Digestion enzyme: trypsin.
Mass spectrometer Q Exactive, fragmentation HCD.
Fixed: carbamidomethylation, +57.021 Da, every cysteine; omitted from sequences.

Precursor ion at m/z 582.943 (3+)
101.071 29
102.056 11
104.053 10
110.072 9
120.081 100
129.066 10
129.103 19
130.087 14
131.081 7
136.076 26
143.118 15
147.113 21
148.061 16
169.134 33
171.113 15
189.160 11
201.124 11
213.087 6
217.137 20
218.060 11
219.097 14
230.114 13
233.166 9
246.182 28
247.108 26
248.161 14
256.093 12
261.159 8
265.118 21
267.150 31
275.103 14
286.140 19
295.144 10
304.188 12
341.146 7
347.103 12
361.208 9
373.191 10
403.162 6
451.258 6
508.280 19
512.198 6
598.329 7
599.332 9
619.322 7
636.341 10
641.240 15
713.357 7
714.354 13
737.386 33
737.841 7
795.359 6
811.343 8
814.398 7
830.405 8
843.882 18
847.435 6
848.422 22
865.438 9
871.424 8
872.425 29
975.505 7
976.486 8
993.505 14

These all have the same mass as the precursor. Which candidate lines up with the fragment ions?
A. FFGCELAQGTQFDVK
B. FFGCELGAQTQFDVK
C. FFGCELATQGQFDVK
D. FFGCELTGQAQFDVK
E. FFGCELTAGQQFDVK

Candidate B. The counts of b and y ions that match are 10 for A, 12 for B, 9 for C, 9 for D and 9 for E.

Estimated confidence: very high
Matched peaks:
  120.081 immonium F
  737.386 y6
  267.150 a2
  101.071 immonium Q
  246.182 y2
  848.422 y7-NH3
  147.113 y1
  508.280 y4
  129.103 y1-H2O
  641.240 b5
  993.505 y9
  130.087 y1-NH3
  347.103 internal GCE
  102.056 immonium E
  636.341 y5
  295.144 b2
  361.208 y3
  865.438 y7
  811.343 b7
  976.486 y9-NH3
  975.505 y9-H2O
  403.162 internal CEL
  512.198 b4
  847.435 y7-H2O